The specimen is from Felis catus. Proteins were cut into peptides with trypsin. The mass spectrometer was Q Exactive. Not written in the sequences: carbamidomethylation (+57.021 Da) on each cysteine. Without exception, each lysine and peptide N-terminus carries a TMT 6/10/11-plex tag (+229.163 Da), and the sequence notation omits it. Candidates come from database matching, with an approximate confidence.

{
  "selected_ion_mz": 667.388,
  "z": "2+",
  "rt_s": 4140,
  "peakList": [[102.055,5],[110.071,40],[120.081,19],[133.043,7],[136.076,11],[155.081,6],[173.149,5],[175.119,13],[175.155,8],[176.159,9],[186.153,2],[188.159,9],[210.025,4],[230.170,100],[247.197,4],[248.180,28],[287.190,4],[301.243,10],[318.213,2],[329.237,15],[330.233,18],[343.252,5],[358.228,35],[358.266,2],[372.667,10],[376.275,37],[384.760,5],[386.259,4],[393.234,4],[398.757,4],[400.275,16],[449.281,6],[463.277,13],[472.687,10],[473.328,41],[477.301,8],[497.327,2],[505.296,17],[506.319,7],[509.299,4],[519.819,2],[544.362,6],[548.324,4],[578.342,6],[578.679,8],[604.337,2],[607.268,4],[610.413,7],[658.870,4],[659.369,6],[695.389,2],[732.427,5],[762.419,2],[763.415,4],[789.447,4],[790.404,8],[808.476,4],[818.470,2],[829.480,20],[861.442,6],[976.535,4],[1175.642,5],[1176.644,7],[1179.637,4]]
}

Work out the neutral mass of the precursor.
The neutral mass is 1332.761 Da, from (m/z − 1.00728) × 2.

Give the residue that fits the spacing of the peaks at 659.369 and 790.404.
A difference of 131.035 is observed; it matches methionine (M), residue mass 131.040.

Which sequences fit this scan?
QFPGMAPK [firm]

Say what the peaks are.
{"230.170": "intact tag", "473.328": "y2+", "376.275": "y1+", "358.228": "b1+", "829.480": "y6+", "120.081": "imm. F", "330.233": "a1+", "505.296": "b2+", "477.301": "a2+", "790.404": "b5+", "861.442": "b6+", "544.362": "y3+", "659.369": "b4+", "732.427": "y5+", "976.535": "y7+", "658.870": "precursor-NH3++", "358.266": "y1-H2O+", "762.419": "a5+"}

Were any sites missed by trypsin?
Zero missed sites.